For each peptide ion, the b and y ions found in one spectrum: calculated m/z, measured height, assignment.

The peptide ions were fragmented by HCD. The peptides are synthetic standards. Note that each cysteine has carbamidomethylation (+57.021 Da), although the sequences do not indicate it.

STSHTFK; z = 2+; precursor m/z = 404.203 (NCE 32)
	147.113 -- 65 (y1)
	189.087 -- 41 (b2)
	266.648 -- 22 (y4^2)
	294.181 -- 30 (y2)
	310.164 -- 33 (y5^2)
	360.687 -- 27 (y6^2)
	395.229 -- 70 (y3)
	413.178 -- 9 (b4)
	514.226 -- 8 (b5)
	532.288 -- 37 (y4)
	619.320 -- 100 (y5)
	661.294 -- 5 (b6)
	720.367 -- 21 (y6)

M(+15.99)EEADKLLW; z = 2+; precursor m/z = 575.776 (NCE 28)
	205.097 -- 100 (y1)
	277.085 -- 11 (b2)
	318.181 -- 16 (y2)
	406.128 -- 3 (b3)
	417.189 -- 4 (b7^2)
	437.737 -- 3 (y7^2)
	559.360 -- 5 (y4)
	674.387 -- 11 (y5)
	720.287 -- 4 (b6)
	745.424 -- 11 (y6)
	833.371 -- 17 (b7)
	874.467 -- 29 (y7)
	946.455 -- 31 (b8)

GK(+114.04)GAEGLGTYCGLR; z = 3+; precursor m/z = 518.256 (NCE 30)
	175.119 -- 16 (y1)
	253.131 -- 5 (y4^2)
	279.138 -- 2 (b5^2)
	288.203 -- 3 (y2)
	300.167 -- 14 (b2)
	334.663 -- 25 (y5^2)
	345.224 -- 41 (y3)
	357.188 -- 4 (b3)
	364.190 -- 2 (b7^2)
	385.187 -- 6 (y6^2)
	392.701 -- 2 (b8^2)
	413.697 -- 3 (y7^2)
	428.225 -- 8 (b4)
	443.225 -- 5 (b9^2)
	505.255 -- 100 (y4)
	557.268 -- 12 (b5)
	614.289 -- 47 (b6)
	668.318 -- 90 (y5)
	727.373 -- 20 (b7)
	769.366 -- 29 (y6)
	784.395 -- 19 (b8)
	826.388 -- 96 (y7)
	885.442 -- 9 (b9)
	996.493 -- 3 (y9)

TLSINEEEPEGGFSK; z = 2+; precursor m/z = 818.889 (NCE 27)
	147.113 -- 3 (y1)
	215.139 -- 43 (b2)
	234.145 -- 11 (y2)
	302.171 -- 36 (b3)
	381.213 -- 4 (y3)
	415.255 -- 3 (b4)
	438.235 -- 5 (y4)
	495.256 -- 18 (y5)
	529.298 -- 4 (b5)
	611.765 -- 10 (y11^2)
	624.299 -- 4 (y6)
	658.341 -- 6 (b6)
	668.307 -- 7 (y12^2)
	711.823 -- 8 (y13^2)
	721.352 -- 99 (y7)
	768.365 -- 2 (y14^2)
	787.383 -- 3 (b7)
	850.394 -- 36 (y8)
	916.426 -- 4 (b8)
	979.437 -- 49 (y9)
	1108.479 -- 37 (y10)
	1142.521 -- 1 (b10)
	1222.522 -- 100 (y11)
	1335.606 -- 22 (y12)
	1422.638 -- 56 (y13)

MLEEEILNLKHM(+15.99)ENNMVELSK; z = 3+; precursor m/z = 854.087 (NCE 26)
	147.113 -- 8 (y1)
	234.145 -- 15 (y2)
	245.132 -- 52 (b2)
	347.229 -- 9 (y3)
	374.174 -- 24 (b3)
	476.271 -- 10 (y4)
	503.217 -- 12 (b4)
	632.260 -- 15 (b5)
	674.305 -- 18 (y11^2)
	675.858 -- 3 (b11^2)
	706.380 -- 3 (y6)
	738.353 -- 21 (y12^2)
	745.344 -- 16 (b6)
	749.376 -- 3 (b12^2)
	794.895 -- 8 (y13^2)
	813.897 -- 4 (b13^2)
	820.423 -- 10 (y7)
	851.916 -- 34 (y14^2)
	858.428 -- 5 (b7)
	870.918 -- 5 (b14^2)
	908.458 -- 57 (y15^2)
	934.466 -- 7 (y8)
	965.000 -- 37 (y16^2)
	1029.522 -- 38 (y17^2)
	1042.994 -- 5 (b17^2)
	1063.509 -- 7 (y9)
	1085.555 -- 18 (b9)
	1094.043 -- 55 (y18^2)
	1107.516 -- 7 (b18^2)
	1158.564 -- 100 (y19^2)
	1164.058 -- 4 (b19^2)
	1210.544 -- 9 (y10)
	1215.106 -- 15 (y20^2)
	1347.603 -- 11 (y11)

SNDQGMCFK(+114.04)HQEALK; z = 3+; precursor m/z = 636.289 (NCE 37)
	147.113 -- 100 (y1)
	202.082 -- 57 (b2)
	260.197 -- 32 (y2)
	317.109 -- 45 (b3)
	331.234 -- 33 (y3)
	460.277 -- 25 (y4)
	557.804 -- 10 (y8^2)
	588.335 -- 37 (y5)
	637.819 -- 27 (y9^2)
	703.339 -- 20 (y10^2)
	725.394 -- 71 (y6)
	731.850 -- 40 (y11^2)
	967.532 -- 19 (y7)
	1114.600 -- 16 (y8)
	1274.631 -- 14 (y9)

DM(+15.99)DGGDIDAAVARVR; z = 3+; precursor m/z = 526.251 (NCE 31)
	175.119 -- 5 (y1)
	263.070 -- 15 (b2)
	371.738 -- 29 (y7^2)
	378.097 -- 5 (b3)
	429.251 -- 8 (y8^2)
	485.793 -- 23 (y9^2)
	543.307 -- 8 (y10^2)
	571.817 -- 17 (y11^2)
	600.328 -- 65 (y12^2)
	657.842 -- 100 (y13^2)

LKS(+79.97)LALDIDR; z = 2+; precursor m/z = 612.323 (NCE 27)
	175.119 -- 30 (y1)
	242.186 -- 100 (b2)
	290.146 -- 8 (y2)
	403.230 -- 30 (y3)
	409.185 -- 5 (b3)
	518.257 -- 29 (y4)
	555.781 -- 47 (y9^2)
	593.306 -- 13 (b5)
	631.341 -- 51 (y5)
	702.378 -- 67 (y6)
	706.390 -- 7 (b6)
	815.462 -- 55 (y7)
	821.417 -- 10 (b7)
	982.461 -- 89 (y8)
	1049.528 -- 7 (b9)

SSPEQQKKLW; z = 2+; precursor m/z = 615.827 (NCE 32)
	175.071 -- 11 (b2)
	205.097 -- 17 (y1)
	318.181 -- 13 (y2)
	415.748 -- 2 (y6^2)
	446.276 -- 7 (y3)
	480.269 -- 3 (y7^2)
	513.783 -- 7 (b9^2)
	528.795 -- 100 (y8^2)
	572.311 -- 8 (y9^2)
	574.371 -- 6 (y4)
	657.284 -- 1 (b6)
	702.430 -- 4 (y5)
	830.488 -- 8 (y6)
	913.474 -- 6 (b8)
	959.531 -- 6 (y7)
	1026.558 -- 5 (b9)
	1056.584 -- 12 (y8)

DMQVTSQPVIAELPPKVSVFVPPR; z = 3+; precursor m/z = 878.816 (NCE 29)
	175.119 -- 7 (y1)
	247.075 -- 35 (b2)
	369.224 -- 24 (y3)
	375.133 -- 95 (b3)
	474.202 -- 25 (b4)
	575.249 -- 8 (b5)
	611.869 -- 30 (y11^2)
	615.361 -- 4 (y5)
	668.411 -- 6 (y12^2)
	768.451 -- 7 (y14^2)
	801.462 -- 7 (y7)
	824.993 -- 8 (y15^2)
	923.053 -- 96 (y17^2)
	987.083 -- 13 (y18^2)
	1030.599 -- 41 (y19^2)
	1081.123 -- 76 (y20^2)
	1125.678 -- 10 (y10)
	1130.657 -- 37 (y21^2)
	1222.731 -- 100 (y11)
	1335.815 -- 18 (y12)
	1464.857 -- 11 (y13)
	1535.894 -- 14 (y14)
	1648.979 -- 6 (y15)
	1845.100 -- 4 (y17)

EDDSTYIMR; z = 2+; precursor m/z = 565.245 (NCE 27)
	175.119 -- 24 (y1)
	245.077 -- 10 (b2)
	291.657 -- 2 (y4^2)
	306.159 -- 58 (y2)
	342.181 -- 1 (y5^2)
	360.104 -- 3 (b3)
	385.697 -- 2 (y6^2)
	419.243 -- 65 (y3)
	582.307 -- 100 (y4)
	683.354 -- 56 (y5)
	770.387 -- 35 (y6)
	885.413 -- 42 (y7)
	1000.440 -- 11 (y8)

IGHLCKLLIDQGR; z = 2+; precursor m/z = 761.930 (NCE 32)
	175.119 -- 13 (y1)
	232.140 -- 2 (y2)
	308.172 -- 100 (b3)
	360.199 -- 82 (y3)
	421.256 -- 31 (b4)
	475.226 -- 24 (y4)
	581.286 -- 16 (b5)
	588.310 -- 23 (y5)
	608.348 -- 9 (y10^2)
	676.877 -- 71 (y11^2)
	701.394 -- 47 (y6)
	705.388 -- 42 (y12^2)
	709.381 -- 17 (b6)
	814.478 -- 48 (y7)
	822.465 -- 15 (b7)
	935.549 -- 14 (b8)
	942.573 -- 43 (y8)
	1048.634 -- 10 (b9)
	1102.604 -- 100 (y9)
	1163.661 -- 19 (b10)
	1215.688 -- 54 (y10)

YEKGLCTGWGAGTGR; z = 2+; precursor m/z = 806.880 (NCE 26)
	175.119 -- 3 (y1)
	232.140 -- 3 (y2)
	293.113 -- 12 (b2)
	390.210 -- 9 (y4)
	421.208 -- 9 (b3)
	478.230 -- 8 (b4)
	518.268 -- 20 (y6)
	591.314 -- 15 (b5)
	660.828 -- 100 (y13^2)
	704.347 -- 4 (y7)
	725.349 -- 12 (y14^2)
	751.344 -- 9 (b6)
	761.369 -- 18 (y8)
	852.392 -- 7 (b7)
	862.417 -- 21 (y9)
	1022.447 -- 37 (y10)
	1135.531 -- 9 (y11)
	1152.514 -- 2 (b10)
	1192.553 -- 53 (y12)
	1223.551 -- 3 (b11)
	1320.648 -- 6 (y13)

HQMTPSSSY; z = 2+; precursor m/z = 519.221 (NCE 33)
	182.081 -- 100 (y1)
	249.610 -- 6 (b4^2)
	266.125 -- 44 (b2)
	269.113 -- 55 (y2)
	298.136 -- 2 (b5^2)
	341.652 -- 2 (b6^2)
	356.145 -- 4 (y3)
	397.165 -- 23 (b3)
	498.213 -- 79 (b4)
	540.230 -- 17 (y5)
	595.266 -- 2 (b5)
	682.298 -- 19 (b6)
	769.330 -- 13 (b7)
	856.362 -- 13 (b8)